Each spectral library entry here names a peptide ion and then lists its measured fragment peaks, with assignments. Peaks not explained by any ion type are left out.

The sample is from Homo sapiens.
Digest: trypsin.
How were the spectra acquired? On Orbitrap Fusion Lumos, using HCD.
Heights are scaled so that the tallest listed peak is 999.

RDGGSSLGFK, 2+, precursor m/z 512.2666
120.081/768 = imm F
129.103/500 = y1-18
130.087/365 = y1-17
147.113/598 = y1
173.128/72 = SL-28 internal
201.124/72 = SL internal
272.134/51 = b2
276.169/45 = y2-18
294.182/267 = y2
337.167/32 = b7^2+
351.204/265 = y3
464.288/45 = y4
473.210/47 = b5
503.260/135 = precursor-18^2+
503.753/234 = precursor-17^2+
532.249/59 = a6
542.232/91 = b6-18
543.215/31 = b6-17
560.240/329 = b6
645.333/289 = a7
673.330/232 = b7
702.354/143 = a8
712.333/35 = b8-18
713.321/94 = b8-17
730.349/999 = b8
752.394/36 = y8
849.422/561 = a9
867.421/64 = y9
877.419/337 = b9
Probability correct: 99%

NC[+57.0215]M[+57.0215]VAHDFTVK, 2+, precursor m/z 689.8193
110.072/762 = imm H
120.080/304 = imm F
129.102/999 = y1-18
130.087/490 = y1-17
147.113/940 = y1
246.180/260 = y2
275.081/187 = b2
347.227/208 = y3
463.144/457 = b3
494.295/205 = y4
609.322/296 = y5
632.785/242 = y10^2+
680.823/270 = precursor-18^2+
746.390/519 = y6
817.421/786 = y7
916.497/546 = y8
Probability correct: 85%

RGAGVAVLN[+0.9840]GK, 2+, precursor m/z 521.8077
129.103/742 = y1-18
130.087/301 = y1-17
147.113/476 = y1
186.124/160 = y2-18
187.108/63 = y2-17
204.135/999 = y2
301.152/164 = y3-18
302.134/49 = y3-17
319.162/712 = y3
414.235/69 = y4-18
432.245/213 = y4
441.259/99 = b5
484.304/78 = a6
495.272/53 = b6-17
512.295/375 = b6
583.369/345 = a7
611.364/554 = b7
696.454/471 = a8
724.447/480 = b8
839.477/594 = b9
Probability correct: 99%